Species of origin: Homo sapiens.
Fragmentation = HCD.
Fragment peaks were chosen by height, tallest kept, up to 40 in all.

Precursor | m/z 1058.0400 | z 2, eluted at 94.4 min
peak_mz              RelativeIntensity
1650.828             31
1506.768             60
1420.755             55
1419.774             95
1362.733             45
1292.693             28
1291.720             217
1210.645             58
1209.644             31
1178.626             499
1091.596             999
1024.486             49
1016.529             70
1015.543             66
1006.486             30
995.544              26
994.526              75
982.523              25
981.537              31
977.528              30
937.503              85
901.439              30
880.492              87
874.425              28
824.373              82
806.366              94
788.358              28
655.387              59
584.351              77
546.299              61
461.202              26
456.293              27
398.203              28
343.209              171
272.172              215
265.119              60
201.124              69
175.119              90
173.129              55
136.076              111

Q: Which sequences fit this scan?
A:
1) SLYTGSSGALSPGGPQAQIAPR (prob. 99%)

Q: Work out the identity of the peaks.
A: 136.076 immonium Y, 173.129 a2+, 175.119 y1+, 201.124 b2+, 265.119 int. YT, 272.172 y2+, 343.209 y3+, 456.293 y4+, 546.299 y11++, 584.351 y5+, 655.387 y6+, 806.366 b9-H2O+, 824.373 b9+, 880.492 y8+, 937.503 y9+, 977.528 y10-NH3+, 994.526 y10+, 1006.486 b11-H2O+, 1024.486 b11+, 1091.596 y11+, 1178.626 y12+, 1291.720 y13+, 1362.733 y14+, 1419.774 y15+, 1650.828 y18+